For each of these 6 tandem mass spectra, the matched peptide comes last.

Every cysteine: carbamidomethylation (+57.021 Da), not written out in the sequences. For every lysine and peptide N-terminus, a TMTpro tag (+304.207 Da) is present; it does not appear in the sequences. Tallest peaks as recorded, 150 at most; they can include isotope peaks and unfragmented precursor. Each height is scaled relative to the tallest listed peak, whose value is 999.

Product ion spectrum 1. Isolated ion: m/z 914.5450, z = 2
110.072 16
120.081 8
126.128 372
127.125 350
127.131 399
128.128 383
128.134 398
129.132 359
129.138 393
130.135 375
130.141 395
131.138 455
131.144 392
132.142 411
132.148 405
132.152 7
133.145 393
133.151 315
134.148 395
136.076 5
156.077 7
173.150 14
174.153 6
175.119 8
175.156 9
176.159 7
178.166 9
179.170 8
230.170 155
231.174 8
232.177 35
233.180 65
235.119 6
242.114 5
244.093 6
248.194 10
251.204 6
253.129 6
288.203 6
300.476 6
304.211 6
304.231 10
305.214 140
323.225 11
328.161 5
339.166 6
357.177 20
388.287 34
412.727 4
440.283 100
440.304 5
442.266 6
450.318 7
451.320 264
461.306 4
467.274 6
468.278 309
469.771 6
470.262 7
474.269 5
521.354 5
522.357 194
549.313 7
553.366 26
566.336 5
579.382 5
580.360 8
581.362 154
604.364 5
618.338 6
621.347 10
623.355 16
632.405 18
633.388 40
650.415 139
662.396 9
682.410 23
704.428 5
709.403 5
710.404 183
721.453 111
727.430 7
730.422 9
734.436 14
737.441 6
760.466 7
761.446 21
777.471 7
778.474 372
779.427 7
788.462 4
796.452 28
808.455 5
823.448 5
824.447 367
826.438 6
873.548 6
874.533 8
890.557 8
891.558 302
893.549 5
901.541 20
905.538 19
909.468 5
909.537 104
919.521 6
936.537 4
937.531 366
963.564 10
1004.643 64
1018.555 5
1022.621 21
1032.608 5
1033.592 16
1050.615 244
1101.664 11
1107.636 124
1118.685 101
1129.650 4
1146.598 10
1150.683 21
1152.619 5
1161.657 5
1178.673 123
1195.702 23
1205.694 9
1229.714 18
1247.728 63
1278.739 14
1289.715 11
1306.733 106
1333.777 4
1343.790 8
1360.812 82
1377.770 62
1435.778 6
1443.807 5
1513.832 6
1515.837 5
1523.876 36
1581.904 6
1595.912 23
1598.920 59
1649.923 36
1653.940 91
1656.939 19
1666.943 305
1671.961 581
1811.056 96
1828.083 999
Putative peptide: YLENILGAQAK, near certain
PTMs: only the fixed ones
Monoisotopic mass: 1827.0751 Da
Precursor mass error: +0.2 ppm
Intensity explained: 85%
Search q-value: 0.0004
Protein match: Acyl-CoA dehydrogenase family member 10 (ACAD10, A0A9F3W271)
Residues: 297-307
Fragment ions: {"451.320": "y1", "522.357": "y2", "650.415": "y3", "721.453": "y4", "778.474": "y5", "891.558": "y6", "1004.643": "y7", "1118.685": "y8", "1247.728": "y9", "1360.812": "y10", "468.278": "b1", "581.362": "b2", "710.404": "b3", "824.447": "b4", "937.531": "b5", "1050.615": "b6", "1107.636": "b7", "1178.673": "b8", "1306.733": "b9", "1377.770": "b10", "632.405": "y3-H2O", "633.388": "y3-NH3", "704.428": "y4-NH3", "761.446": "y5-NH3", "874.533": "y6-NH3", "1101.664": "y8-NH3", "1229.714": "y9-H2O", "1343.790": "y10-NH3", "919.521": "b5-H2O", "1032.608": "b6-H2O", "1033.592": "b6-NH3", "1161.657": "b8-NH3", "1289.715": "b9-NH3", "440.283": "a1", "553.366": "a2", "682.410": "a3", "796.452": "a4", "909.537": "a5", "1022.621": "a6", "1150.683": "a8", "1278.739": "a9", "905.538": "p-H2O++", "1828.083": "p", "244.093": "internal EN", "328.161": "internal GAQA", "339.166": "internal LEN-H2O", "357.177": "internal LEN", "470.262": "internal LENI", "136.076": "Y immonium", "305.214": "intact tag", "126.128": "tag reporter", "127.125": "tag reporter", "127.131": "tag reporter", "128.128": "tag reporter", "128.134": "tag reporter", "129.132": "tag reporter", "129.138": "tag reporter", "130.135": "tag reporter", "130.141": "tag reporter", "131.138": "tag reporter", "131.144": "tag reporter", "132.142": "tag reporter", "132.148": "tag reporter", "132.152": "tag reporter", "133.145": "tag reporter", "133.151": "tag reporter", "134.148": "tag reporter"}

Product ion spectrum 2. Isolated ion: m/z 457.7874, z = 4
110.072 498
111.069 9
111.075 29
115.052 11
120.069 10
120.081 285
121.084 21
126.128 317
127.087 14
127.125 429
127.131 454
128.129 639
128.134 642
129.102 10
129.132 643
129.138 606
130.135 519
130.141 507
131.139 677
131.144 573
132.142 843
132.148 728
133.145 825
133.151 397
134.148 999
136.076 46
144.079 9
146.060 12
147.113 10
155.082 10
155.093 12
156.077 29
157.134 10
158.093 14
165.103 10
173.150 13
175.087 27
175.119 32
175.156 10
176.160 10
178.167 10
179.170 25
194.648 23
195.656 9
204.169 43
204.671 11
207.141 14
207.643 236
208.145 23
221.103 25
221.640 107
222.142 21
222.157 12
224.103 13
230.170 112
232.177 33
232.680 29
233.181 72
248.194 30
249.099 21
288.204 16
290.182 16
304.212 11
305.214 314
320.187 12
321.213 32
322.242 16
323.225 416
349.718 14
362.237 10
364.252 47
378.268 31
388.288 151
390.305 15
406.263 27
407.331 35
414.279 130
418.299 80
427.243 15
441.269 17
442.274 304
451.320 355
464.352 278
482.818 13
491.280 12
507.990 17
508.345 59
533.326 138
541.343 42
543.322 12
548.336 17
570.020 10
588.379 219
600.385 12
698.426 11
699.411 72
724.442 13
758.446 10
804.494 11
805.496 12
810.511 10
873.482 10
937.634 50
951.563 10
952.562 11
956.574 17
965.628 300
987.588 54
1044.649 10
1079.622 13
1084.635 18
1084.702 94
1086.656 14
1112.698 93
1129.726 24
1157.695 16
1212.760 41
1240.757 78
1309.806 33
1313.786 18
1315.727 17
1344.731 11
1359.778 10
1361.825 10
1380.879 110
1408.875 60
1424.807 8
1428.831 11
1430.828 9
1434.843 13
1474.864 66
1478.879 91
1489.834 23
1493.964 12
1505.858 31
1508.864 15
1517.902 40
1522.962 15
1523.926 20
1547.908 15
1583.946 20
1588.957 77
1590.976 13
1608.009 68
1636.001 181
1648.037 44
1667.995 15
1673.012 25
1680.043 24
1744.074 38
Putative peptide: LDKFQHK, near certain
PTMs: only the fixed ones
Monoisotopic mass: 1827.1188 Da
Precursor mass error: +0.9 ppm
Intensity explained: 74%
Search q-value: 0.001
Protein match: Complement factor H-related protein 5-like (LOC112542377, A0A9F5MYB7)
Residues: 76-82
Fragment ions: {"451.320": "y1", "588.379": "y2", "418.299": "b1", "533.326": "b2", "965.628": "b3", "1112.698": "b4", "1240.757": "b5", "698.426": "y3-H2O", "699.411": "y3-NH3", "548.336": "b4-NH3++", "390.305": "a1", "937.634": "a3", "1084.702": "a4", "1212.760": "a5", "110.072": "H immonium", "120.081": "F immonium", "305.214": "intact tag", "126.128": "tag reporter", "127.125": "tag reporter", "127.131": "tag reporter", "128.129": "tag reporter", "128.134": "tag reporter", "129.132": "tag reporter", "129.138": "tag reporter", "130.135": "tag reporter", "130.141": "tag reporter", "131.139": "tag reporter", "131.144": "tag reporter", "132.142": "tag reporter", "132.148": "tag reporter", "133.145": "tag reporter", "133.151": "tag reporter", "134.148": "tag reporter", "111.075": "H immonium iso1", "121.084": "F immonium iso1"}

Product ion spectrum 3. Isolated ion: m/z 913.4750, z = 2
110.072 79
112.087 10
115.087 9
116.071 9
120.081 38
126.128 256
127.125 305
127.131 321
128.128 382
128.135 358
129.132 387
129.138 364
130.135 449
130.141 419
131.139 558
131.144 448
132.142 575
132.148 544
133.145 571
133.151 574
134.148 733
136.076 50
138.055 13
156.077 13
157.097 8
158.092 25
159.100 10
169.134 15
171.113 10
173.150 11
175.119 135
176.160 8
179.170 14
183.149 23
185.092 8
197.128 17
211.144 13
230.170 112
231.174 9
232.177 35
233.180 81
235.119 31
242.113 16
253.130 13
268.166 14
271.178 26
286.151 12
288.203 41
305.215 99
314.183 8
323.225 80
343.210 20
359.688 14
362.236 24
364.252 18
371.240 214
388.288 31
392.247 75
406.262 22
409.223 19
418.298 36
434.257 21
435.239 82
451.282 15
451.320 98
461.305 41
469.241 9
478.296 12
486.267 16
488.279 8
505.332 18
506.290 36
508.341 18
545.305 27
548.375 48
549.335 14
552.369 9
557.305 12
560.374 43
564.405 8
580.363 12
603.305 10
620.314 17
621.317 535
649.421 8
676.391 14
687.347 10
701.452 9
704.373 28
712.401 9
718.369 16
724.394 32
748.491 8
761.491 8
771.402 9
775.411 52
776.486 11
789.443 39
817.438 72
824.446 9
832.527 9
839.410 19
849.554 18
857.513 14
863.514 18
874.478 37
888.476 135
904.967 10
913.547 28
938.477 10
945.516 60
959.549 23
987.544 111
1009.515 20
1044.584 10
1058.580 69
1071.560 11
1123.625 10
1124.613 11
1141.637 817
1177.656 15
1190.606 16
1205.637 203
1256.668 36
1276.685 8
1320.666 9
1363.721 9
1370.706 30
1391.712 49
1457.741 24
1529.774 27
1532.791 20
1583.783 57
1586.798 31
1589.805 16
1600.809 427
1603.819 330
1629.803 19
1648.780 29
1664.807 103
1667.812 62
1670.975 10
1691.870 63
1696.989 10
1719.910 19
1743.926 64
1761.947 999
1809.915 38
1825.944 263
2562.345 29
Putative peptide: SNDPVAVAFADM(ox)LR, near certain
PTMs: oxidation on M12
Monoisotopic mass: 1824.9365 Da
Precursor mass error: -0.6 ppm
Intensity explained: 72%
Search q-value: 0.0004
Protein match: Tropomodulin-3 (LOC103054470, A0A9F5N1J2)
Residues: 237-250
Fragment ions: {"175.119": "y1", "288.203": "y2", "435.239": "y3", "839.410": "y7", "938.477": "y8", "1009.515": "y9", "1320.666": "y12", "392.247": "b1", "506.290": "b2", "621.317": "b3", "718.369": "b4", "817.438": "b5", "888.476": "b6", "987.544": "b7", "1058.580": "b8", "1276.685": "b10", "1391.712": "b11", "158.092": "y1-NH3", "271.178": "y2-NH3", "371.240": "y3-CH4SO", "486.267": "y4-CH4SO", "557.305": "y5-CH4SO", "704.373": "y6-CH4SO", "775.411": "y7-CH4SO", "874.478": "y8-CH4SO", "945.516": "y9-CH4SO", "1044.584": "y10-CH4SO", "1141.637": "y11-CH4SO", "1256.668": "y12-CH4SO", "1370.706": "y13-CH4SO", "488.279": "b2-H2O", "603.305": "b3-H2O", "364.252": "a1", "478.296": "a2", "789.443": "a5", "959.549": "a7", "1363.721": "a11", "904.967": "p-NH3++", "1825.944": "p", "268.166": "internal PVA", "112.087": "R-NH3 immonium", "120.081": "F immonium", "305.215": "intact tag", "126.128": "tag reporter", "127.125": "tag reporter", "127.131": "tag reporter", "128.128": "tag reporter", "128.135": "tag reporter", "129.132": "tag reporter", "129.138": "tag reporter", "130.135": "tag reporter", "130.141": "tag reporter", "131.139": "tag reporter", "131.144": "tag reporter", "132.142": "tag reporter", "132.148": "tag reporter", "133.145": "tag reporter", "133.151": "tag reporter", "134.148": "tag reporter"}

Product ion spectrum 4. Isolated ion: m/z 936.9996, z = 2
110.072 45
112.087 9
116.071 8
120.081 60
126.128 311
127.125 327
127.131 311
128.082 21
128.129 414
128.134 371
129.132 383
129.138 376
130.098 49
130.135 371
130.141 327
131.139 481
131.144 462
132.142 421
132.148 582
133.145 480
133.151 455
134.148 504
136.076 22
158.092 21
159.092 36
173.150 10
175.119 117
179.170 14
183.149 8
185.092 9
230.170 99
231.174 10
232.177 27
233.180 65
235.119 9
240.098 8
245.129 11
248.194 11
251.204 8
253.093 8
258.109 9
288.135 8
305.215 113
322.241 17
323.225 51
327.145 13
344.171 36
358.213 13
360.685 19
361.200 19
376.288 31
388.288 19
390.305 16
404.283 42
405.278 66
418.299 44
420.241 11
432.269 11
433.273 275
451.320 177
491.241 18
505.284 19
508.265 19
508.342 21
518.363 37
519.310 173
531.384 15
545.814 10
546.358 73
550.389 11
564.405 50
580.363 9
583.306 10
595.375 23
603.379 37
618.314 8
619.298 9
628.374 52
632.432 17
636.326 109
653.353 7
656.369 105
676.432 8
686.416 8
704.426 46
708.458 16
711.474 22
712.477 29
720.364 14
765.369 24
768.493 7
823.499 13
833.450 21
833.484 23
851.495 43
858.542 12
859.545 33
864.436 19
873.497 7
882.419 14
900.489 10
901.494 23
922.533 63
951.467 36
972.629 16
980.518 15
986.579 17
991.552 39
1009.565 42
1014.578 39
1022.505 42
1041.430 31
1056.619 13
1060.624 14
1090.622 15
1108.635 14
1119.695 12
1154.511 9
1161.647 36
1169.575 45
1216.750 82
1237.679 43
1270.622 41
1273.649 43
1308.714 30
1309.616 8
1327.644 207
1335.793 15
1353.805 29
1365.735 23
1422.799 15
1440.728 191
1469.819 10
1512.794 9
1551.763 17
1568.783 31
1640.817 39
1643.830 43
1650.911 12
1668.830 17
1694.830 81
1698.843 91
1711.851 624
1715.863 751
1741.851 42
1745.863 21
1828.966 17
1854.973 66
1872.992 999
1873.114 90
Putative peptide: QIGTFASVEQFWR, near certain
PTMs: only the fixed ones
Monoisotopic mass: 1871.9855 Da
Precursor mass error: -0.4 ppm
Intensity explained: 70%
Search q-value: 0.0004
Protein match: Eukaryotic translation initiation factor 4E type 2 (EIF4E2, A0A9F3QS83)
Residues: 97-109
Fragment ions: {"175.119": "y1", "361.200": "y2", "508.265": "y3", "636.326": "y4", "765.369": "y5", "864.436": "y6", "951.467": "y7", "1022.505": "y8", "1169.575": "y9", "1270.622": "y10", "1327.644": "y11", "1440.728": "y12", "433.273": "b1", "546.358": "b2", "603.379": "b3", "704.426": "b4", "851.495": "b5", "922.533": "b6", "1009.565": "b7", "1108.635": "b8", "1237.679": "b9", "1365.735": "b10", "1512.794": "b11", "158.092": "y1-NH3", "344.171": "y2-NH3", "491.241": "y3-NH3", "618.314": "y4-H2O", "619.298": "y4-NH3", "686.416": "b4-H2O", "833.484": "b5-H2O", "991.552": "b7-H2O", "1090.622": "b8-H2O", "405.278": "a1", "518.363": "a2", "676.432": "a4", "823.499": "a5", "1872.992": "p", "112.087": "R-NH3 immonium", "120.081": "F immonium", "159.092": "W immonium", "305.215": "intact tag", "126.128": "tag reporter", "127.125": "tag reporter", "127.131": "tag reporter", "128.129": "tag reporter", "128.134": "tag reporter", "129.132": "tag reporter", "129.138": "tag reporter", "130.135": "tag reporter", "130.141": "tag reporter", "131.139": "tag reporter", "131.144": "tag reporter", "132.142": "tag reporter", "132.148": "tag reporter", "133.145": "tag reporter", "133.151": "tag reporter", "134.148": "tag reporter"}

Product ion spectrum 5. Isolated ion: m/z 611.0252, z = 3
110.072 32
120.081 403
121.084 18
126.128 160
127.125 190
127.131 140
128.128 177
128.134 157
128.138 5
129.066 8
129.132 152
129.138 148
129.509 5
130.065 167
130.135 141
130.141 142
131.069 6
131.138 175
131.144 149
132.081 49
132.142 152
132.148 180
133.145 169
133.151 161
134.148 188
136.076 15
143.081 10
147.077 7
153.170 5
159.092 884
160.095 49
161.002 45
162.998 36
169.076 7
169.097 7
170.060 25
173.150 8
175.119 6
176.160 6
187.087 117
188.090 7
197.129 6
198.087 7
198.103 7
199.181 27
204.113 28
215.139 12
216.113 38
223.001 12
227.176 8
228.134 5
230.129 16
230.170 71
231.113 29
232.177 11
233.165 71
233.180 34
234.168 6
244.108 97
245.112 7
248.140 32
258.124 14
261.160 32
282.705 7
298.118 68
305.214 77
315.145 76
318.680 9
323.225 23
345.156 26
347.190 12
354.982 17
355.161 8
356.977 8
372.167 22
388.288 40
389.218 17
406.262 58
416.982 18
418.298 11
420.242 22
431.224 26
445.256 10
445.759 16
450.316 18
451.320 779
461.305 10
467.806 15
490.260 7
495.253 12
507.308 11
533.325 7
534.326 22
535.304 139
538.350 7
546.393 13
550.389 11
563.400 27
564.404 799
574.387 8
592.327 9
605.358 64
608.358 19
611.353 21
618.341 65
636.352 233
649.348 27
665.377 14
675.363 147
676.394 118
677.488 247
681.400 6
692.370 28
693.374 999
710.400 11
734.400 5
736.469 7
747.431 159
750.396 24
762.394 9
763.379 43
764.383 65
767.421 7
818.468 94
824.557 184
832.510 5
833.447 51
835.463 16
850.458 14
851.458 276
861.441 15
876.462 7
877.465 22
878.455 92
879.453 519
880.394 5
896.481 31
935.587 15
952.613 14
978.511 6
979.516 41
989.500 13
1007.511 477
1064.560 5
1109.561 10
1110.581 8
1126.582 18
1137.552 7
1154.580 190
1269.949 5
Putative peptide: TETGWQFLLK, near certain
PTMs: only the fixed ones
Monoisotopic mass: 1830.0537 Da
Precursor mass error: +0.1 ppm
Intensity explained: 81%
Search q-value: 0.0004
Protein match: Leucyl-cystinyl aminopeptidase (LNPEP, A0A9F2QXR8)
Residues: 870-879
Fragment ions: {"451.320": "y1", "564.404": "y2", "282.705": "y2++", "677.488": "y3", "824.557": "y4", "952.613": "y5", "406.262": "b1", "535.304": "b2", "636.352": "b3", "693.374": "b4", "879.453": "b5", "1007.511": "b6", "1154.580": "b7", "546.393": "y2-H2O", "935.587": "y5-NH3", "618.341": "b3-H2O", "675.363": "b4-H2O", "861.441": "b5-H2O", "989.500": "b6-H2O", "1137.552": "b7-NH3", "507.308": "a2", "608.358": "a3", "665.377": "a4", "851.458": "a5", "979.516": "a6", "1126.582": "a7", "199.181": "internal LL-CO", "216.113": "internal GW-CO", "227.176": "internal LL", "233.165": "internal FL-CO", "244.108": "internal GW", "261.160": "internal FL", "315.145": "internal WQ", "345.156": "internal TGW", "372.167": "internal GWQ", "389.218": "internal QFL", "120.081": "F immonium", "159.092": "W immonium", "305.214": "intact tag", "126.128": "tag reporter", "127.125": "tag reporter", "127.131": "tag reporter", "128.128": "tag reporter", "128.134": "tag reporter", "128.138": "tag reporter", "129.132": "tag reporter", "129.138": "tag reporter", "130.135": "tag reporter", "130.141": "tag reporter", "131.138": "tag reporter", "131.144": "tag reporter", "132.142": "tag reporter", "132.148": "tag reporter", "133.145": "tag reporter", "133.151": "tag reporter", "134.148": "tag reporter", "121.084": "F immonium iso1", "160.095": "W immonium iso1", "234.168": "internal FL-CO iso1", "245.112": "internal GW iso1"}

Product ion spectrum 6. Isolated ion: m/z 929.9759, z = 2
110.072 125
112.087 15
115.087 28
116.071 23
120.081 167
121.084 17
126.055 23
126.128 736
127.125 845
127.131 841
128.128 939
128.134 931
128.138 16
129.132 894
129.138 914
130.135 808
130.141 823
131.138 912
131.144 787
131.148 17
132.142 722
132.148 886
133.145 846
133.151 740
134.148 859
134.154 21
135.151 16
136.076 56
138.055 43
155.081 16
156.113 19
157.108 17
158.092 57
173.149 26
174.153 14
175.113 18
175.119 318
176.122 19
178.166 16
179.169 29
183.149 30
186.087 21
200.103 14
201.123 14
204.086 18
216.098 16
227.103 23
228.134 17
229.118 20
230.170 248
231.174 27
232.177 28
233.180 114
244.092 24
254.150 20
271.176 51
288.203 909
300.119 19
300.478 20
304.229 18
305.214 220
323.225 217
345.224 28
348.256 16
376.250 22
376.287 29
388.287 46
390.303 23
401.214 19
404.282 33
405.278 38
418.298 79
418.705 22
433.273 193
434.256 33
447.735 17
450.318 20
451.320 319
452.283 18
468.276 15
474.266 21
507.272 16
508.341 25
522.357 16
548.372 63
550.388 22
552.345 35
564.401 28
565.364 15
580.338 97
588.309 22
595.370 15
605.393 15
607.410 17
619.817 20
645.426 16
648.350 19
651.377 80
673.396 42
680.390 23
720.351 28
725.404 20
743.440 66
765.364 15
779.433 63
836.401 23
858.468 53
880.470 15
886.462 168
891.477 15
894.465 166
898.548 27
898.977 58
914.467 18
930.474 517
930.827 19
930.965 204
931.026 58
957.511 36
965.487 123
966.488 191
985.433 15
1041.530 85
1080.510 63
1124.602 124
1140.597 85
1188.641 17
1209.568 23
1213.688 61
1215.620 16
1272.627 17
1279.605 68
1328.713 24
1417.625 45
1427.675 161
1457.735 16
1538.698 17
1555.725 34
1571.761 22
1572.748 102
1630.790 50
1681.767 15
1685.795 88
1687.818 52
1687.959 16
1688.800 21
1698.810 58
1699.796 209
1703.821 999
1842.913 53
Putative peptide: QFAQDFVMNADIR, near certain
PTMs: only the fixed ones
Monoisotopic mass: 1857.9368 Da
Precursor mass error: +0.2 ppm
Intensity explained: 73%
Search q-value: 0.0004
Protein match: Protein arginine N-methyltransferase 3 (PRMT3, A0A9F2QUC6)
Residues: 191-203
Fragment ions: {"175.119": "y1", "288.203": "y2", "474.266": "y4", "588.309": "y5", "965.487": "y8", "1080.510": "y9", "1279.605": "y11", "433.273": "b1", "580.338": "b2", "651.377": "b3", "779.433": "b4", "894.465": "b5", "1041.530": "b6", "1140.597": "b7", "1571.761": "b11", "157.108": "y1-H2O", "158.092": "y1-NH3", "271.176": "y2-NH3", "405.278": "a1", "552.345": "a2", "112.087": "R-NH3 immonium", "120.081": "F immonium", "305.214": "intact tag", "126.128": "tag reporter", "127.125": "tag reporter", "127.131": "tag reporter", "128.128": "tag reporter", "128.134": "tag reporter", "128.138": "tag reporter", "129.132": "tag reporter", "129.138": "tag reporter", "130.135": "tag reporter", "130.141": "tag reporter", "131.138": "tag reporter", "131.144": "tag reporter", "131.148": "tag reporter", "132.142": "tag reporter", "132.148": "tag reporter", "133.145": "tag reporter", "133.151": "tag reporter", "134.148": "tag reporter", "134.154": "tag reporter", "135.151": "tag reporter", "121.084": "F immonium iso1", "176.122": "y1 iso1"}

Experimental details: The origin of the sample is Python bivittatus. The peptides come from proteins digested with trypsin. The instrument used was Q Exactive HF-X. The software merged each recognised isotope cluster into one peak at charge 1.